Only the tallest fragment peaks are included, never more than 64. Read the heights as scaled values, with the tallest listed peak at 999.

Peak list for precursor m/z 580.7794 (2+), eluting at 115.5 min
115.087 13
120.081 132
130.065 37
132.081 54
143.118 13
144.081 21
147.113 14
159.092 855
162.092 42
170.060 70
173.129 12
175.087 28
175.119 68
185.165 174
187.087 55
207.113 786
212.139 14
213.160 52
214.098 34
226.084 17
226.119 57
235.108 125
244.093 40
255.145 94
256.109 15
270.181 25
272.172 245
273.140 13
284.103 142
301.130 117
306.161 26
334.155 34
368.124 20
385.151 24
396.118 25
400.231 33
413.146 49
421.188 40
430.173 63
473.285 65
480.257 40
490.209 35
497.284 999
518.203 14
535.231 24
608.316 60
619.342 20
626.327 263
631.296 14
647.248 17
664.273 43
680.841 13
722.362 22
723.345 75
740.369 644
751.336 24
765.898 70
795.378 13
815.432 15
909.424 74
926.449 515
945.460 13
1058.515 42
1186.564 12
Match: SFWNEPQPR, probability 99%
Mods: none | Molecular formula: C53H73N15O15 | Calculated monoisotopic mass: 1159.5411 Da | Mass error: +2.7 ppm | Intensity explained: 81% | Taxon: Homo sapiens | Measured neutral mass: 1159.544 Da | Order not fixed by the main ion series: S1-F2
Fragment ions: y4 at 497.284; imm(W) at 159.092; a2 at 207.113; y6 at 740.369; y7 at 926.449; y5 at 626.327; y2 at 272.172; imm(F) at 120.081; b2 at 235.108; WN internal at 301.130; y2-17 at 255.145; y6-17 at 723.345; y7-17 at 909.424; y1 at 175.119; WNE internal at 430.173; y5-18 at 608.316; PQ internal at 226.119; b5 at 664.273; b3 at 421.188; y4-17 at 480.257; NE internal at 244.093; FW internal at 334.155; y3 at 400.231; FW-28 internal at 306.161; b4 at 535.231; y6-18 at 722.362; b5-17 at 647.248; NE-18 internal at 226.084; b4-17 at 518.203

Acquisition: The biological source of the sample is Homo sapiens. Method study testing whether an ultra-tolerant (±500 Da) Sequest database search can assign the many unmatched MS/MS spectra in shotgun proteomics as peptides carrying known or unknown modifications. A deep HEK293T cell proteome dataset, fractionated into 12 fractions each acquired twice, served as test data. Recorded for this sample: strain: HEK293T; material: cells; method: Q Exactive, data-dependent MS/MS. Fragmentation technique: HCD.